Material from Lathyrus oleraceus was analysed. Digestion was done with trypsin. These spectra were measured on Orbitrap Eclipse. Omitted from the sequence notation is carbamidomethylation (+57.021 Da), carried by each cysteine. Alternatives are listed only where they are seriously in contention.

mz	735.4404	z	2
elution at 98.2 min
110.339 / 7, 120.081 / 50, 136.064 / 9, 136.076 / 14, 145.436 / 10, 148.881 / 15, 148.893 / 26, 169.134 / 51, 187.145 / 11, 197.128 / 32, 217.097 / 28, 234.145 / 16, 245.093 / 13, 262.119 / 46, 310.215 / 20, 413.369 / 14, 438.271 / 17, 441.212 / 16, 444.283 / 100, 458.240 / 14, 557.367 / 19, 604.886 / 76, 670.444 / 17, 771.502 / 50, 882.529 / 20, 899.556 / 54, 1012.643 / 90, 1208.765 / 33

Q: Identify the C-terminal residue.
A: K (lysine).

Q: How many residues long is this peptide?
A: Its length is 13 residues.

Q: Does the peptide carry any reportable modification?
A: No modifications to list.

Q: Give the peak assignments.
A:
- y2, 234.15
- y4, 444.28
- y5, 557.37
- y6, 670.44
- y7, 771.50
- y8, 899.56
- y9, 1012.64
- y11, 1208.77
- y11++, 604.89
- b2, 262.12
- b4, 458.24
- y8-NH3, 882.53
- b2-NH3, 245.09
- b4-NH3, 441.21
- int. PV-CO, 169.13
- int. PV, 197.13
- int. PVI, 310.22
- int. PVIQ, 438.27
- immonium F, 120.08

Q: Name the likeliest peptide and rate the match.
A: FNPVIQTLLPLSK
Probability: 99%

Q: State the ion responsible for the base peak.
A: Assignment for m/z 444.283: y4, i.e. the last 4 residues (PLSK), charge 1+.

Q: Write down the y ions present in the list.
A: y2, y4, y5, y6, y7, y8, y9 and y11.

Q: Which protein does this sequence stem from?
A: ATP synthase gamma chain, chloroplastic (KIW84_054941, A0A9D5AJ54, Pisum sativum), residues 214 to 226.